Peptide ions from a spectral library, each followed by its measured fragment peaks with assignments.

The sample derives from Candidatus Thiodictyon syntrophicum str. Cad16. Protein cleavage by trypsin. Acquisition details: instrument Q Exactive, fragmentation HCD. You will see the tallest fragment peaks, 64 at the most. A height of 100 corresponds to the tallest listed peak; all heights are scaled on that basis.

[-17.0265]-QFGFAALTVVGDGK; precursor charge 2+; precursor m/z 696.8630
m/z 120.081 h 100 ann F immonium
m/z 121.708 h 1
m/z 123.490 h 1
m/z 129.102 h 4 ann y1-H2O
m/z 133.028 h 1
m/z 138.222 h 2
m/z 140.135 h 2
m/z 148.758 h 1
m/z 157.133 h 2
m/z 159.091 h 2
m/z 165.303 h 2
m/z 169.133 h 2
m/z 171.149 h 2
m/z 177.102 h 26 ann FG-CO internal
m/z 187.108 h 3 ann y2-NH3
m/z 200.160 h 2
m/z 204.134 h 25 ann y2
m/z 205.096 h 2 ann FG internal
m/z 209.796 h 2
m/z 216.122 h 14
m/z 219.112 h 2 ann FA internal
m/z 231.112 h 4 ann a2
m/z 236.168 h 2
m/z 237.897 h 2
m/z 259.008 h 2
m/z 259.106 h 5 ann b2
m/z 268.165 h 3
m/z 276.133 h 3 ann GFA internal
m/z 319.160 h 5 ann y3
m/z 329.199 h 2
m/z 339.201 h 3
m/z 340.161 h 2
m/z 345.348 h 2
m/z 358.170 h 3 ann y4-H2O
m/z 367.232 h 4
m/z 376.182 h 36 ann y4
m/z 419.987 h 2
m/z 435.202 h 51 ann a4
m/z 438.269 h 3
m/z 459.080 h 3
m/z 463.196 h 55 ann b4
m/z 475.251 h 33 ann y5
m/z 506.238 h 3 ann a5
m/z 534.234 h 44 ann b5
m/z 574.321 h 16 ann y6
m/z 605.270 h 18 ann b6
m/z 639.299 h 2
m/z 660.843 h 11
m/z 661.500 h 12
m/z 662.837 h 3
m/z 675.365 h 33 ann y7
m/z 678.859 h 3
m/z 679.509 h 69
m/z 766.020 h 3
m/z 778.078 h 3
m/z 788.448 h 39 ann y8
m/z 812.298 h 3
m/z 859.488 h 36 ann y9
m/z 930.526 h 30 ann y10
Confidence: 0.99